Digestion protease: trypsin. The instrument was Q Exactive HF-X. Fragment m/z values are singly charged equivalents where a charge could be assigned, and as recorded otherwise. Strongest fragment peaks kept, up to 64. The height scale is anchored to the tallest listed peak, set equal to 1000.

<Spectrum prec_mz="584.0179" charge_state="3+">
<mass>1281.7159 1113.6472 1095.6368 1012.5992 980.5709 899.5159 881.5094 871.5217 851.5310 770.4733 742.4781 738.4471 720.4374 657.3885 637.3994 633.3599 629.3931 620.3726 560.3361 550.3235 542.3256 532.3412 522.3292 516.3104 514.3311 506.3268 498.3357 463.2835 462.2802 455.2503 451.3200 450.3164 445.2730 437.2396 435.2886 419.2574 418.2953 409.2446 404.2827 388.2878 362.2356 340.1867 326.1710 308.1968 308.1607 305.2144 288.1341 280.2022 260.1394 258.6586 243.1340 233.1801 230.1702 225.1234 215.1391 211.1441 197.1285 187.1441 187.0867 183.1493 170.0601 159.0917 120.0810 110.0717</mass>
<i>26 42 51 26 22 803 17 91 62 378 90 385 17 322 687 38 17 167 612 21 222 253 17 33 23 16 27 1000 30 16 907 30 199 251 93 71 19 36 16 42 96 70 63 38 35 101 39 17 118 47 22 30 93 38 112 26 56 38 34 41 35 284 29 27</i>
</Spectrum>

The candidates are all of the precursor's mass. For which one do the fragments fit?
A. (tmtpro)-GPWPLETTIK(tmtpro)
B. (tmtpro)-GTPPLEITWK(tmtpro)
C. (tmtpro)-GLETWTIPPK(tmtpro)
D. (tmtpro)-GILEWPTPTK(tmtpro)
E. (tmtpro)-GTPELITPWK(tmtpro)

B, (tmtpro)-GTPPLEITWK(tmtpro).

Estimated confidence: very high, 99%
Fragment ions: 451.3200 -> y1, 637.3994 -> y2, 738.4471 -> y3, 851.5310 -> y4, 980.5709 -> y5, 362.2356 -> b1, 463.2835 -> b2, 560.3361 -> b3, 657.3885 -> b4, 770.4733 -> b5, 899.5159 -> b6, 1012.5992 -> b7, 1113.6472 -> b8, 620.3726 -> y2-NH3, 720.4374 -> y3-H2O, 445.2730 -> b2-H2O, 542.3256 -> b3-H2O, 881.5094 -> b6-H2O, 1095.6368 -> b8-H2O, 1281.7159 -> b9-H2O, 435.2886 -> a2, 532.3412 -> a3, 629.3931 -> a4, 742.4781 -> a5, 871.5217 -> a6, 183.1493 -> internal PL-CO, 187.1441 -> internal IT-CO, 197.1285 -> internal IT-H2O, 211.1441 -> internal PL, 215.1391 -> internal IT, 225.1234 -> internal LE-H2O, 243.1340 -> internal LE, 260.1394 -> internal TW-CO, 288.1341 -> internal TW, 308.1968 -> internal PPL, 340.1867 -> internal PLE, 409.2446 -> internal TPPL, 437.2396 -> internal PPLE, 550.3235 -> internal PPLEI, 159.0917 -> imm. W, 305.2144 -> cleaved tag